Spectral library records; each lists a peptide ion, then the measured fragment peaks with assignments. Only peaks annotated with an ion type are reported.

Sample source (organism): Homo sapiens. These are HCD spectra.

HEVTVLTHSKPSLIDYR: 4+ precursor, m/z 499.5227
110.072 458 immonium H
136.076 95 immonium Y
175.120 179 y1+
239.115 168 a2+
249.099 90 b2-H2O+
267.111 201 b2+
338.183 999 y2+
348.168 86 b3-H2O+
366.182 83 b3+
449.217 109 b4-H2O+
453.212 123 y3+
467.225 42 b4+
548.287 95 b5-H2O+
566.300 149 b5+
679.381 117 b6+
863.463 138 y7+
Probability correct: 99%

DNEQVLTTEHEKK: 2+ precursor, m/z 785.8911
110.073 52 immonium H
147.114 75 y1+
213.052 113 b2-NH3+
230.078 411 b2+
258.108 69 internal-EQ
275.208 149 y2+
359.120 388 b3+
487.180 315 b4+
541.310 188 y4+
586.248 176 b5+
598.325 138 y10-NH3++
670.356 127 y5+
671.352 192 y11++
777.376 379 p-NH3++
872.446 536 y7+
985.531 999 y8+
1084.606 554 y9+
Probability correct: 99%